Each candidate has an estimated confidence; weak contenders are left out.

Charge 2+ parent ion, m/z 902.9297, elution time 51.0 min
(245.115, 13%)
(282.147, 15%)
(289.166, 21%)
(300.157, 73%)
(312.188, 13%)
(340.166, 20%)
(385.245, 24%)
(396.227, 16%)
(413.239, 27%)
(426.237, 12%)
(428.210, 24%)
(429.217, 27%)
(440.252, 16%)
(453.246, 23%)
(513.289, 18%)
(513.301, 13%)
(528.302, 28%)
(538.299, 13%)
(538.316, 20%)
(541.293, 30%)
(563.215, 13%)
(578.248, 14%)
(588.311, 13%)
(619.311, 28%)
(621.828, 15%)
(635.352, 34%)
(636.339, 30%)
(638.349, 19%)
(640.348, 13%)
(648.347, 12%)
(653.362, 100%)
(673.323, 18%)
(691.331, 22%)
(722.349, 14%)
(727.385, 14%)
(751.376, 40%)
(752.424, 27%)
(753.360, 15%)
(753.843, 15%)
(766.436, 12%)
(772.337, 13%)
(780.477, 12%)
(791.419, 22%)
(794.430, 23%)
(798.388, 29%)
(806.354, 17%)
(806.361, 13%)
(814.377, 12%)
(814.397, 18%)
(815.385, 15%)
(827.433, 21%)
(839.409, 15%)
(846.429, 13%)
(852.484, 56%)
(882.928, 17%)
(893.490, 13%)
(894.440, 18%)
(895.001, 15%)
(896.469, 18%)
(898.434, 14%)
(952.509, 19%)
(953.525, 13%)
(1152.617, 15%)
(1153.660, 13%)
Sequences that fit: {"EAVIDYDTFYDAIGGR": "99%"}
Modifications: none; Calculated mass: 1803.8315 Da; Mass error: +7.4 ppm; Intensity explained: 22%; Neutral mass: 1803.845 Da
What each peak is: {"b3-H2O": 282.147, "y3": 289.166, "b3": 300.157, "a4": 385.245, "b4": 413.239, "y6": 588.311, "b6-H2O": 673.323, "b6": 691.331, "y7": 751.376, "y13^2+": 753.360, "b7": 806.354, "y8": 898.434}

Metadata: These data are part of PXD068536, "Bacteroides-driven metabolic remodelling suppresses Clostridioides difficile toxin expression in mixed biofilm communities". The analysed material came from Phocaeicola dorei CL02T00C15. Recorded for this sample: strain: CL02T00C15; medium: SAB+ broth. The protease used was trypsin. MS instrument: timsTOF Pro.